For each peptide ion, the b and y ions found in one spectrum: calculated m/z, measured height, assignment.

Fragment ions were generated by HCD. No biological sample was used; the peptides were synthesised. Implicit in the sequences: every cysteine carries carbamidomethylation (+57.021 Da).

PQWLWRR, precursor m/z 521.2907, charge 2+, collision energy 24
175.1190 100 y1
226.1186 74 b2
408.7350 25 y5^2+
412.1979 21 b3
472.7643 34 y6^2+
517.2994 31 y3
525.2820 15 b4
630.3834 11 y4
816.4628 28 y5
867.4624 79 b6

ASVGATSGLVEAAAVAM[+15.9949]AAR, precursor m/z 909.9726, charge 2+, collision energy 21
175.1190 19 y1
246.1561 8 y2
315.1663 5 b4
317.1932 15 y3
386.2034 12 b5
464.2286 25 y4
487.2511 16 b6
535.2657 72 y5
574.2831 10 b7
631.3046 7 b8
634.3341 37 y6
705.3712 56 y7
717.3745 6 y15^2+
744.3887 32 b9
752.8931 5 y16^2+
776.4083 51 y8
781.4037 12 y17^2+
830.9380 25 y18^2+
843.4570 38 b10
847.4454 52 y9
874.4540 3 y19^2+
972.4996 22 b11
976.4880 100 y10
1043.5367 19 b12
1075.5564 77 y11
1114.5739 18 b13
1185.6110 15 b14
1188.6405 18 y12
1245.6620 44 y13
1284.6794 20 b15
1332.6940 37 y14
1355.7166 8 b16
1433.7417 27 y15
1502.7520 4 b17
1504.7788 4 y16
1561.8003 4 y17
1573.7891 2 b18
1644.8262 7 b19

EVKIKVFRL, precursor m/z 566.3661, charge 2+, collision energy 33
132.1019 11 y1
229.1183 12 b2
357.2133 7 b3
435.2714 15 y3
452.3105 45 y7^2+
470.2973 8 b4
500.8188 19 b8^2+
501.8448 15 y8^2+
534.3398 36 y4
662.4348 100 y5
775.5189 69 y6
903.6138 23 y7

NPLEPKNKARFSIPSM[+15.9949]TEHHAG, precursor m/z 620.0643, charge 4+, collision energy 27
147.0764 22 y2
212.1030 18 b2
284.1353 21 y3
325.1870 33 b3
340.1923 17 b6^2+
399.6636 16 y7^2+
421.1942 13 y4
454.2296 21 b4
491.7060 59 y9^2+
550.2368 12 y5
651.2845 52 y6
675.3425 100 y18^3+
718.3568 26 y19^3+
748.4226 85 b13^2+
756.0514 21 y20^3+
788.4023 14 y21^3+
798.3199 20 y7
885.3519 15 y8

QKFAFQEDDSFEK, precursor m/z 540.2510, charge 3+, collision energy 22
147.1128 11 y1
255.6316 1 y4^2+
311.6710 12 b5^2+
313.1450 1 y5^2+
370.6585 3 y6^2+
375.7003 21 b6^2+
423.2238 7 y3
435.1798 7 y7^2+
440.2216 13 b7^2+
475.2664 5 b4
497.7351 5 b8^2+
499.2091 18 y8^2+
510.2558 19 y4
555.2485 4 b9^2+
572.7433 11 y9^2+
622.3348 17 b5
625.2828 23 y5
681.7961 6 y11^2+
736.8201 5 b12^2+
740.3098 71 y6
745.8436 11 y12^2+
750.3933 2 b6
869.3523 100 y7
997.4109 14 y8
1144.4794 2 y9

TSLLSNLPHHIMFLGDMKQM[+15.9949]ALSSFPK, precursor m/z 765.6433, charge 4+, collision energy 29
147.1128 22 y1
189.0870 77 b2
244.1656 98 y2
302.1711 68 b3
391.2340 16 y3
415.2551 12 b4
502.2871 6 b5
512.7603 9 y9^2+
550.7960 6 b10^2+
565.2980 15 y5
576.8077 9 y10^2+
607.3380 7 b11^2+
616.3015 6 y16^3+
642.3279 53 y11^2+
678.3821 11 y6
699.6825 12 y18^3+
728.3522 35 y13^2+
745.3688 19 y19^3+
746.3925 13 b13^2+
777.7197 54 y20^3+
784.8942 10 y14^2+
815.4144 14 y21^3+
853.4287 20 y22^3+
858.4284 16 y15^2+
861.4358 47 b23^3+
882.4394 100 y23^3+
896.4546 16 y8
920.1341 64 y24^3+
923.9487 18 y16^2+
957.8288 27 y25^3+
980.4907 14 y17^2+
1018.5264 18 b18^2+
1024.5132 18 y9
1049.0201 20 y18^2+
1166.0759 19 y20^2+

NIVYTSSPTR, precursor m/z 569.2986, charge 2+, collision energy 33
175.1190 4 y1
228.1343 63 b2
276.1666 1 y2
327.2027 24 b3
373.2194 5 y3
406.2009 1 y7^2+
460.2514 7 y4
490.2660 1 b4
547.2834 17 y5
591.3137 1 b5
648.3311 37 y6
811.3945 96 y7
910.4629 100 y8

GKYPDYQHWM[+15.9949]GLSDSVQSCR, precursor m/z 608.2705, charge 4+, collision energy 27
175.1190 5 y1
186.1237 8 b2
211.5945 1 y3^2+
275.6237 11 y4^2+
325.1580 4 y5^2+
335.1496 5 y2
349.1870 8 b3
422.1816 41 y3
460.5328 1 b11^3+
527.2381 4 b13^3+
550.2402 100 y4
561.2667 1 b5
588.2671 2 b9^2+
594.5911 5 b15^3+
649.3086 5 y5
661.7848 3 b10^2+
662.2807 4 y16^3+
690.2955 10 b11^2+
694.6317 1 y17^3+
724.3301 1 b6
736.3406 4 y6
746.8375 12 b12^2+
789.8430 1 y13^2+
790.3536 7 b13^2+
847.8670 17 b14^2+
851.3676 2 y7
852.3887 1 b7
891.3831 45 b15^2+
938.3996 2 y8
940.9172 7 b16^2+
989.4476 1 b8

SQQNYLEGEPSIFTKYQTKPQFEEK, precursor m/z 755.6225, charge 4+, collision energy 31
147.1128 34 y1
216.0979 44 b2
276.1554 13 y2
344.1565 14 b3
458.1994 10 b4
552.2664 12 y4
621.2627 22 b5
649.3248 14 y10^2+
657.6789 82 y16^3+
713.3723 20 y11^2+
734.3468 25 b6
763.8961 21 y12^2+
777.3777 67 y6
800.4092 9 y20^3+
837.4303 50 y13^2+
872.4307 9 b22^3+
893.9724 14 y14^2+
905.4727 10 y7
937.4883 23 y15^2+
986.0148 100 y16^2+
1006.5204 17 y8
1079.0468 22 y18^2+
1134.5790 14 y9
1143.5681 17 y19^2+
1200.1101 12 y20^2+
1234.6083 13 b21^2+
1297.6423 15 y10

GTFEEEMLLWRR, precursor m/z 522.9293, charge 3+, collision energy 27
159.0764 9 b2
175.1190 2 y1
315.6954 1 y4^2+
435.1874 1 b4
437.7576 4 y6^2+
502.2789 11 y7^2+
566.8002 43 y8^2+
631.3215 61 y9^2+
704.8557 100 y10^2+